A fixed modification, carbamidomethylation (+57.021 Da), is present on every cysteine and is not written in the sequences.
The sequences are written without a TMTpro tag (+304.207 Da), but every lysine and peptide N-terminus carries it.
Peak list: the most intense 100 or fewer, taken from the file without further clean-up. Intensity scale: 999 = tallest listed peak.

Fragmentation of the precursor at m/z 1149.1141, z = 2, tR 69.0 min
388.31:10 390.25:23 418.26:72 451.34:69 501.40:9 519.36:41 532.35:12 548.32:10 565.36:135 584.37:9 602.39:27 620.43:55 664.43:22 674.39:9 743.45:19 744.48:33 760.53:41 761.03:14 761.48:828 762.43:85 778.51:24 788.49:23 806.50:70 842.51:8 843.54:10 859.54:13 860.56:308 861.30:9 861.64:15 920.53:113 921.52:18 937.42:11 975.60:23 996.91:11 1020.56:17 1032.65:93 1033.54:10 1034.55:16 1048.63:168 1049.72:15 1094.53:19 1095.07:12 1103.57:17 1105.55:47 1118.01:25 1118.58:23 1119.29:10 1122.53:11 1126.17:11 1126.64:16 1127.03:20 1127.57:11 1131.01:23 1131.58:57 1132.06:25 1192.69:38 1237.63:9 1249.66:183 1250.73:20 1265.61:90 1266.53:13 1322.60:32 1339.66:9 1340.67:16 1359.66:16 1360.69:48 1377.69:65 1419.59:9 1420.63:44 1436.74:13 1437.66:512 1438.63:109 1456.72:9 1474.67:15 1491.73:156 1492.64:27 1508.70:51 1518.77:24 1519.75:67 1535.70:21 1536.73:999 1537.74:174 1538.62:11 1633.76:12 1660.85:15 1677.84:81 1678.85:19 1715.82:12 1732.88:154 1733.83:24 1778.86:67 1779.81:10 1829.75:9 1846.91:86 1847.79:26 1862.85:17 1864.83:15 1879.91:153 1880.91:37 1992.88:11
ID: ITTWNQGCGDVPVNK
Probability correct: 0.99
Chemical formula: C88[13C]14H163N23[15N]4O30S
Calculated mass: 2296.2131 Da
Precursor error: +0.2 ppm
Share of listed intensity explained: 88%
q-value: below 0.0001
Protein match: phosphoserine phosphatase (KY5_1404c, A0A291Q491)
Protein positions: 294-308
Residues whose order the peaks leave open: none
Peaks accounted for: 390.25 a1, 418.26 b1, 451.34 y1, 519.36 b2, 565.36 y2, 602.39 b3-H2O, 620.43 b3, 664.43 y3, 744.48 y4-NH3, 761.48 y4, 762.43 y4+i, 778.51 a4, 788.49 b4-H2O, 806.50 b4, 860.56 y5, 920.53 b5, 921.52 b5+i, 975.60 y6, 1032.65 y7, 1033.54 y7+i, 1048.63 b6, 1049.72 b6+i, 1105.55 b7, 1192.69 y8, 1249.66 y9, 1250.73 y9+i, 1265.61 b8, 1266.53 b8+i, 1322.60 b9, 1360.69 y10-NH3, 1377.69 y10, 1420.63 b10-NH3, 1437.66 b10, 1438.63 b10+i, 1491.73 y11, 1492.64 y11+i, 1508.70 a11, 1518.77 b11-H2O, 1519.75 b11-NH3, 1536.73 b11, 1537.74 b11+i, 1633.76 b12, 1677.84 y12, 1678.85 y12+i, 1732.88 b13, 1733.83 b13+i, 1778.86 y13, 1779.81 y13+i, 1846.91 b14, 1847.79 b14+i, 1879.91 y14, 1880.91 y14+i

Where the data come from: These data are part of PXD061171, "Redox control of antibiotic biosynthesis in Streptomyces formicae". The sample derives from Streptomyces formicae. Sample details: material: whole-cell biomass; medium: SFM agar; time: 5 days growth. Enzymatic digestion was performed using trypsin. MS instrument: Orbitrap Eclipse | fragmentation: CID. Low-resolution MS/MS; allow 0.5 m/z on fragment masses.